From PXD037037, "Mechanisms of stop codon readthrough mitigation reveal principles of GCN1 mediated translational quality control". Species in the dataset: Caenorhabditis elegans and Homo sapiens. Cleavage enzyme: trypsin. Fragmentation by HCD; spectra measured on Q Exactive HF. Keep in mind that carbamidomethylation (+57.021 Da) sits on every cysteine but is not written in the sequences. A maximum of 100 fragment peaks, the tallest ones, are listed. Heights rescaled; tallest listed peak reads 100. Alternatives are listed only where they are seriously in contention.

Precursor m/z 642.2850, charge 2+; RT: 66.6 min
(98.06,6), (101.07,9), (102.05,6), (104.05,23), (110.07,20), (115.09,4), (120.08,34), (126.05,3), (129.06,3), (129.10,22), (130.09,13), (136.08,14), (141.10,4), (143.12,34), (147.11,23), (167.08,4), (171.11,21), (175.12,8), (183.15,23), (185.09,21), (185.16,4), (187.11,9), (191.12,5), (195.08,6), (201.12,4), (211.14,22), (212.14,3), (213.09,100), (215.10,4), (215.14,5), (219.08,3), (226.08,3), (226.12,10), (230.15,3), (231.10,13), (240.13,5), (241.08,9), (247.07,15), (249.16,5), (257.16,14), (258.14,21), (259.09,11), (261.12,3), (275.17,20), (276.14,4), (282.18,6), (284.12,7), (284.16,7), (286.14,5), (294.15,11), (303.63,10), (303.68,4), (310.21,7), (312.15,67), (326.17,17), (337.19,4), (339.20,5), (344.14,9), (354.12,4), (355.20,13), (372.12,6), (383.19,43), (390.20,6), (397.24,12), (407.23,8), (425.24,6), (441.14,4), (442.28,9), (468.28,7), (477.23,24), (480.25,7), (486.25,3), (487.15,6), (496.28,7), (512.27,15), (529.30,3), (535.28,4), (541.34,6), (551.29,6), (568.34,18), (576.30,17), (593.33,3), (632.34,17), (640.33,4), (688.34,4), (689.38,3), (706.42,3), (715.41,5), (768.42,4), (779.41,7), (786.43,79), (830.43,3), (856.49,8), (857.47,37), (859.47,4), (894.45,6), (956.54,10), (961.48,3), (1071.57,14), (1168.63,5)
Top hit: EEMDFPQLM(+15.99)K (almost certain)
Mods: oxidation on M9; Error: -1.5 ppm; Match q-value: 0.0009; Species: Homo sapiens; Neutral mass: 1282.555 Da; Residues whose order the peaks leave open: none
Fragment ions:
147.11,y1 +K
294.15,y2 +M(+15.99)
407.23,y3 +L
535.28,y4 +Q
632.34,y5 +P
779.41,y6 +F
894.45,y7 +D
259.09,b2 +EE
129.10,y1-18
130.09,y1-17
230.15,y2-64
276.14,y2-18
568.34,y5-64
715.41,y6-64
830.43,y7-64
961.48,y8-64
241.08,b2-18
372.12,b3-18
487.15,b4-18
102.05,a1
231.10,a2
101.07,imm(Q)
104.05,imm(M)
120.08,imm(F)